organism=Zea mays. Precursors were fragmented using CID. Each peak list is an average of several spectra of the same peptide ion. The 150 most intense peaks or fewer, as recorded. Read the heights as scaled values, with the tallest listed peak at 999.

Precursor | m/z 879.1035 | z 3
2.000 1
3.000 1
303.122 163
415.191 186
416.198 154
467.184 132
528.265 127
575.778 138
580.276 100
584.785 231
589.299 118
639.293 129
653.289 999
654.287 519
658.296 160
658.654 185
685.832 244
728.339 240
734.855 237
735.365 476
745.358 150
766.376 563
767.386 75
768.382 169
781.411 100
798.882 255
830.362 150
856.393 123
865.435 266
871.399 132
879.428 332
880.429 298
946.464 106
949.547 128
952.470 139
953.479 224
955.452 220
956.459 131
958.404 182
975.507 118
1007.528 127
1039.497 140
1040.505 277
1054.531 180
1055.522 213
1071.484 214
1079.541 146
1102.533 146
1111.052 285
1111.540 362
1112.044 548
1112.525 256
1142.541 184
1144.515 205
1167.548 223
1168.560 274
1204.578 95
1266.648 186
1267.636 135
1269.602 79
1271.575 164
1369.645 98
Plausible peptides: {"DIWPSTEEIAQVVQSSVLPDM[Oxidation]FK": "99%"}
Monoisotopic mass: 2634.2887 Da
Explained intensity: 48%
Bond coverage: 11 of 22
Residues whose order the peaks leave open: D1-W3, P4-E8, Q11-V12, P19-K23
Matched peaks:
- internal QSS, 303.122
- b3, 415.191
- y10-NH3++, 575.778
- y5-CH4SO, 589.299
- y5, 653.289
- y5 iso1, 654.287
- y6, 766.376
- y6 iso1, 767.386
- y7, 865.435
- y8, 952.470
- b8, 958.404
- y9-CH4SO, 975.507
- y9, 1039.497
- b9, 1071.484
- y20-NH3++, 1102.533
- y20++, 1111.052
- y20++ iso1, 1111.540
- y20++ iso2, 1112.044
- b10, 1142.541
- y10, 1167.548
- y10 iso1, 1168.560
- y11, 1266.648
- y11 iso1, 1267.636
- b12, 1369.645